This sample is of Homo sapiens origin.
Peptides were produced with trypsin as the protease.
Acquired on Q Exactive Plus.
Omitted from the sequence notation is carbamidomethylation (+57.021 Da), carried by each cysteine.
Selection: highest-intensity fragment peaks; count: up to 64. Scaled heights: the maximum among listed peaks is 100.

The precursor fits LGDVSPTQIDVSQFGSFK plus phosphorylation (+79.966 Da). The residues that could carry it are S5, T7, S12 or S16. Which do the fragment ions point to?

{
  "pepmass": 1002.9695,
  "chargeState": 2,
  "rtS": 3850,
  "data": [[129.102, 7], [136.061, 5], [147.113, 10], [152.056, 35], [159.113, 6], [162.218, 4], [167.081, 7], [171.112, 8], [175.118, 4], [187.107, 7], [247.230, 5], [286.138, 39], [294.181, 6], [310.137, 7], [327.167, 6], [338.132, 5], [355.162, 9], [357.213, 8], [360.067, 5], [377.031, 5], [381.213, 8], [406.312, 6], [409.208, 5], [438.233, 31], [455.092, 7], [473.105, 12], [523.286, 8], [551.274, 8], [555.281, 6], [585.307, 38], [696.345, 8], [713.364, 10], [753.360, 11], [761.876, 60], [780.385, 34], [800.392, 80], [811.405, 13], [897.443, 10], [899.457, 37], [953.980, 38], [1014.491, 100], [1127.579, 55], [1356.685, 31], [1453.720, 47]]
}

The evidence from y12 at 1356.685 and y13 at 1453.720 fits S5 and not T7. Fits S5, not S12: y7 at 800.392, y9 at 1014.491 and y10 at 1127.579. S5 fits y7 at 800.392, y9 at 1014.491 and y10 at 1127.579; the alternative, S16, fails to. The modification is located at S5, i.e. LGDVS[+79.9663]PTQIDVSQFGSFK.

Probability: 99%
Fragment annotation: 1014.491: y9 | 800.392: y7 | 761.876: y14-H3PO4++ | 1127.579: y10 | 1453.720: y13 | 286.138: b3 | 953.980: prec-H3PO4++ | 585.307: y5 | 899.457: y8 | 780.385: b8-H3PO4 | 438.233: y4 | 1356.685: y12 | 811.405: y15-H3PO4++ | 147.113: y1 | 713.364: y6 | 897.443: y17-H3PO4++ | 171.112: b2 | 696.345: y6-NH3 | 551.274: b6-H3PO4 | 381.213: y3 | 129.102: y1-H2O | 187.107: int(VS) | 159.113: int(VS-CO) | 294.181: y2 | 555.281: y10-H2O++ | 327.167: int(PTQ)